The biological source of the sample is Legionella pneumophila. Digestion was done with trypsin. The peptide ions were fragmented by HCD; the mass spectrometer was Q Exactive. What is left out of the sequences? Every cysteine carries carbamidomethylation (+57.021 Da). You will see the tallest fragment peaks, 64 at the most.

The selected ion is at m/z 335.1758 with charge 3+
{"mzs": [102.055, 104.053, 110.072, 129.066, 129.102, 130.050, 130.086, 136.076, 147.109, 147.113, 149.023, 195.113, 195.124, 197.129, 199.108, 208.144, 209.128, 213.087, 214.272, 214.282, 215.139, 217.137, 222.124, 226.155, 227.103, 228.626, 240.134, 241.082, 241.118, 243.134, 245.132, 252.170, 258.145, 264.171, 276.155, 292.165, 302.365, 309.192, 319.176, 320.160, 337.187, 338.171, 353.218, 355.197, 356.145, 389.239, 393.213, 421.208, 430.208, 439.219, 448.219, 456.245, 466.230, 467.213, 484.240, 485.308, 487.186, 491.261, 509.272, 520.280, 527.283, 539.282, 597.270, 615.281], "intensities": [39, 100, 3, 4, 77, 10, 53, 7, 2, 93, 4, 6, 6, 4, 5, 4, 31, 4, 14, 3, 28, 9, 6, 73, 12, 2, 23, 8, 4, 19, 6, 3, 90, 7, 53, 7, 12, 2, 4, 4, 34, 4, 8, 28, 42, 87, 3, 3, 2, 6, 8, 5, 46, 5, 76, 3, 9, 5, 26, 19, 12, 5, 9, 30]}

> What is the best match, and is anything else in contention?
KPEEMLEK 99%

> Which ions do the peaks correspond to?
147.11 y1, 276.16 y2, 389.24 y3, 195.12 y3++, 520.28 y4, 226.16 b2, 355.20 b3, 484.24 b4, 615.28 b5, 129.10 y1-H2O, 130.09 y1-NH3, 258.15 y2-H2O, 208.14 b2-H2O, 209.13 b2-NH3, 337.19 b3-H2O, 338.17 b3-NH3, 466.23 b4-H2O, 467.21 b4-NH3, 597.27 b5-H2O, 456.25 a4, 199.11 internal-PE-CO, 215.14 internal-LE-CO, 217.14 internal-ML-CO, 227.10 internal-PE, 243.13 internal-LE, 245.13 internal-ML, 356.15 internal-PEE, 487.19 internal-PEEM, 102.06 imm(E), 104.05 imm(M)

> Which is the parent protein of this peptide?
Phasin family protein (JBK99_07260, A0AAN5Q3Q8), residues 68 to 75 (other genes whose proteins hold it: 4).

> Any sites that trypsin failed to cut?
No missed sites.

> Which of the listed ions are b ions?
b2, b3, b4 and b5.